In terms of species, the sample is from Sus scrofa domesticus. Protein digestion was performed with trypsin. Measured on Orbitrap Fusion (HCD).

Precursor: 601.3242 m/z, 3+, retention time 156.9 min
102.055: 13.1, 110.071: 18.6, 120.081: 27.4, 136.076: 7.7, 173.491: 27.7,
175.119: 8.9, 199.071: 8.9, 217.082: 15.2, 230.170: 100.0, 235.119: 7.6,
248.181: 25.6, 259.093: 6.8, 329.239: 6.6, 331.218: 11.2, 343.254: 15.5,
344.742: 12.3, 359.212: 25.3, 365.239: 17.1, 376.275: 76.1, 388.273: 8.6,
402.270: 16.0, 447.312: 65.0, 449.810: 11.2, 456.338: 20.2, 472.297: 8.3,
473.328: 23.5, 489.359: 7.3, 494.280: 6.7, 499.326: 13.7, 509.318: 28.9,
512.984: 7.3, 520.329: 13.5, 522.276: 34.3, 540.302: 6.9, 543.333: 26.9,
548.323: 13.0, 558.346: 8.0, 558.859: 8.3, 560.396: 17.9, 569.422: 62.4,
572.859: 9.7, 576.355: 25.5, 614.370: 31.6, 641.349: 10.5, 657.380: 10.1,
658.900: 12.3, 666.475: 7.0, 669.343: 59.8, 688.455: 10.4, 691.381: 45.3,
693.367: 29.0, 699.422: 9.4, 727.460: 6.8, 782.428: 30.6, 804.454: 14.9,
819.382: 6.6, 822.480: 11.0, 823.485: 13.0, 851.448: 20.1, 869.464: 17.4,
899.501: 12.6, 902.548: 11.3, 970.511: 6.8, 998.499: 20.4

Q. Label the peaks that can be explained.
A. imm(E) (102.055), imm(F) (120.081), imm(Y) (136.076), intact tag (230.170), a(1) (331.218), b(1) (359.212), y(1) (376.275), y(2) (447.312), a(2) (494.280), b(2) (522.276), y(3)-18 (558.346), y(3) (576.355), a(3) (641.349), b(3) (669.343), y(4) (691.381), b(4) (782.428), b(5)-18 (851.448), b(5) (869.464), a(6) (970.511), b(6) (998.499)

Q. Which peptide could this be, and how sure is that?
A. (tmt)-EYFLSEIDEAK(tmt)
Certainty: 0.99

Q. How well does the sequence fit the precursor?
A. The m/z calculates to 601.3257, so the error is -2.4 ppm.

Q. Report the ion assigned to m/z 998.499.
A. The peak at m/z 998.499 is b(6): the first 6 residues (EYFLSE), charge 1+.

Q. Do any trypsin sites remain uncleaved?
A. Zero missed sites.

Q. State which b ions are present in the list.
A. b1, b2, b3, b4, b5 and b6.